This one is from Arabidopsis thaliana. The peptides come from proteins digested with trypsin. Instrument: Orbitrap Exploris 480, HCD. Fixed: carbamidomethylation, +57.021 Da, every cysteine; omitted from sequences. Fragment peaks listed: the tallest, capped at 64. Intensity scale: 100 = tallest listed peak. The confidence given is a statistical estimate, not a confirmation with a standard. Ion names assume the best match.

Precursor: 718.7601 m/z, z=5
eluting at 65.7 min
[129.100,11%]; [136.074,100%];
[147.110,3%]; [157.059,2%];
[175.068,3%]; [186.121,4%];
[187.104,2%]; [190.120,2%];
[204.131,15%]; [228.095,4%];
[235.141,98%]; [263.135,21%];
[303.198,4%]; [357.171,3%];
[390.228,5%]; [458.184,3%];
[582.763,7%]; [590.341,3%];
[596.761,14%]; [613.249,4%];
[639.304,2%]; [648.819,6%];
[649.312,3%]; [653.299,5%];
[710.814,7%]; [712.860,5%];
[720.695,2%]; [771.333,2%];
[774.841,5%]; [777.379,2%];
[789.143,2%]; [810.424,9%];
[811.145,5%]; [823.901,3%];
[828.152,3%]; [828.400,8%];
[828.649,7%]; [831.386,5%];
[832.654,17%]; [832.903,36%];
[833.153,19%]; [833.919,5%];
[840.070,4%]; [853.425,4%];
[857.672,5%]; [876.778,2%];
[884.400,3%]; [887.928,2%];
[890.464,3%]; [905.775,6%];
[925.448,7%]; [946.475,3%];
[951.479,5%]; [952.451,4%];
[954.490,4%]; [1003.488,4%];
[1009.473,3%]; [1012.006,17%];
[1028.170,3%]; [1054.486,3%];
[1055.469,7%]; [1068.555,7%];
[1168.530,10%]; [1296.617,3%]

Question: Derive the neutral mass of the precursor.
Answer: (m/z − 1.00728) × 5 = 3588.764 Da.

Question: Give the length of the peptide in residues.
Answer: Residues: 33.

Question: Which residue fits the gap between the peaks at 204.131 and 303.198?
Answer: A difference of 99.067 is observed; it matches valine (V), residue mass 99.068.

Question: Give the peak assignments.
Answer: 147.11 = y1 +K, 204.13 = y2 +G, 303.20 = y3 +V, 390.23 = y4 +S, 590.34 = y6 +SL, 810.42 = y8 +GY, 925.45 = y9 +D, 1054.49 = y10 +E, 1168.53 = y11 +N, 1296.62 = y12 +K, 648.82 = y12++, 712.86 = y13++ +K, 777.38 = y14++ +E, 833.92 = y15++ +I, 890.46 = y16++ +L, 954.49 = y17++ +Q, 1012.01 = y18++ +D, 1068.56 = y19++ +I, 876.78 = y24+++, 951.48 = y26+++ +HS, 1028.17 = y28+++ +TE, 263.14 = b2 +YV, 129.10 = y1-H2O, 186.12 = y2-H2O, 187.10 = y2-NH3, 1003.49 = y18-NH3++, 235.14 = a2, 157.06 = SS-H2O internal, 175.07 = SS internal, 357.17 = IDQ internal, 136.07 = imm Y

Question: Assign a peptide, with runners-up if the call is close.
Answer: YVSSATEHSAIGNHIDQLIEKKNEDGYSLSVGK (confident, 99%)

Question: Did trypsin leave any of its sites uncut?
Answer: 2 missed, following K21 and K22.

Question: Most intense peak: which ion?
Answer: What appears at m/z 136.074 is imm Y, namely the immonium ion of tyrosine.